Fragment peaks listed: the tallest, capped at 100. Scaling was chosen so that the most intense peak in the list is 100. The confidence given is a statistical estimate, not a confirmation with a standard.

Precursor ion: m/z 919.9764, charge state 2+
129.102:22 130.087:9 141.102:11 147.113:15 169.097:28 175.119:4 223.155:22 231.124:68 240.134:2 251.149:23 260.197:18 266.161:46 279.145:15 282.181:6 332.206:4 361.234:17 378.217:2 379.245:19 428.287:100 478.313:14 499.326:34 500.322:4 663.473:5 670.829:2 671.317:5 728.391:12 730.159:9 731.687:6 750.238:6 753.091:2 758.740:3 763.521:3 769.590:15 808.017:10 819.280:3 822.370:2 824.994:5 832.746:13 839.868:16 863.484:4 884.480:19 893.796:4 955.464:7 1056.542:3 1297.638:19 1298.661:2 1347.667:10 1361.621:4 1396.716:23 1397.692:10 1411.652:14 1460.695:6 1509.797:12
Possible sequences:
#1 KHIVGM[+15.9949]TGDGVNDAPALK (confidence 98%)
Chemical formula: C78H131N23O26S; Theoretical neutral mass: 1837.9356 Da; Precursor error: +1.4 ppm; Explained intensity: 67%; Bonds covered: 10 of 17; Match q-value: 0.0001; Observed mass: 1837.938 Da
Explained peaks:
m/z 129.102: y1-18
m/z 130.087: y1-17
m/z 141.102: int(AP-28)
m/z 147.113: y1
m/z 169.097: int(AP)
m/z 223.155: int(HI-28)
m/z 240.134: int(APA)
m/z 251.149: int(HI)
m/z 260.197: y2
m/z 266.161: b2
m/z 282.181: int(PAL)
m/z 361.234: b3-18
m/z 379.245: b3
m/z 428.287: y4
m/z 478.313: b4
m/z 499.326: y5
m/z 670.829: b13^2
m/z 728.391: y7
m/z 884.480: y9
m/z 955.464: b9
m/z 1056.542: y11
m/z 1297.638: y14-64
m/z 1347.667: b14-64
m/z 1361.621: y14
m/z 1411.652: b14
m/z 1460.695: y15
m/z 1509.797: y16-64

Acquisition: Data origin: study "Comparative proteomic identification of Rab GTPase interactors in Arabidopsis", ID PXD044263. Species of origin: Arabidopsis thaliana. Conditions of this sample: strain: Col-0; material: roots; treatment: naphthyl acetic acid; dose: 5 µM; time: 3 days after treatment (17 days growth); medium: 0.3x Murashige and Skoog, 1% sucrose, liquid; extract: anti-GFP co-immunoprecipitation of crosslinked microsomes. Digestion protease: trypsin. Mass spectrometer: Q Exactive.